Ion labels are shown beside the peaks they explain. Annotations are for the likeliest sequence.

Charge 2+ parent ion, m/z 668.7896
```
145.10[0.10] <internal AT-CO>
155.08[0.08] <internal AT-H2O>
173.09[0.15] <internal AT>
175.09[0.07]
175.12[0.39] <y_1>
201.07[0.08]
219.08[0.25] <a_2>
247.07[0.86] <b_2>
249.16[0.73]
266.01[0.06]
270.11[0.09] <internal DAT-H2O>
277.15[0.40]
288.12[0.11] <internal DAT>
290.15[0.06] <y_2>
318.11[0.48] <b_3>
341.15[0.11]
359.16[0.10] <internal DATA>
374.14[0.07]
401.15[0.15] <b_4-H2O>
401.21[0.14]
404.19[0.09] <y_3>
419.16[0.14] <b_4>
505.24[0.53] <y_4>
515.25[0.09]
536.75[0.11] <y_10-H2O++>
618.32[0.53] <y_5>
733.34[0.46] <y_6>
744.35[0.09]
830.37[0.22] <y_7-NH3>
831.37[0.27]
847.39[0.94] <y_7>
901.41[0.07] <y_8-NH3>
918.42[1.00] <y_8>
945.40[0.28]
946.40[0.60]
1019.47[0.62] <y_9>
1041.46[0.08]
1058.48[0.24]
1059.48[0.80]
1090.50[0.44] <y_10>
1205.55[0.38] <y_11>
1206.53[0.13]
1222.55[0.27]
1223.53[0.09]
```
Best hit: MDATANDITNDR
Estimated confidence: very strong
Monoisotopic mass: 1335.5725 Da

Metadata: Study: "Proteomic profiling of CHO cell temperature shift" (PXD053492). Sample from Cricetulus griseus. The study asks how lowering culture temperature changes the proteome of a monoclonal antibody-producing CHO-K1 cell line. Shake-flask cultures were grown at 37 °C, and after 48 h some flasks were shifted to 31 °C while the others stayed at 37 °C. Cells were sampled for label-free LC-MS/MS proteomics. The sample: strain: CHO-K1 (monoclonal antibody producing); material: cells; medium: SFM-II; treatment: temperature shift to 31 °C. The peptides result from digestion with trypsin. Note that the data were acquired on Orbitrap Eclipse with HCD fragmentation.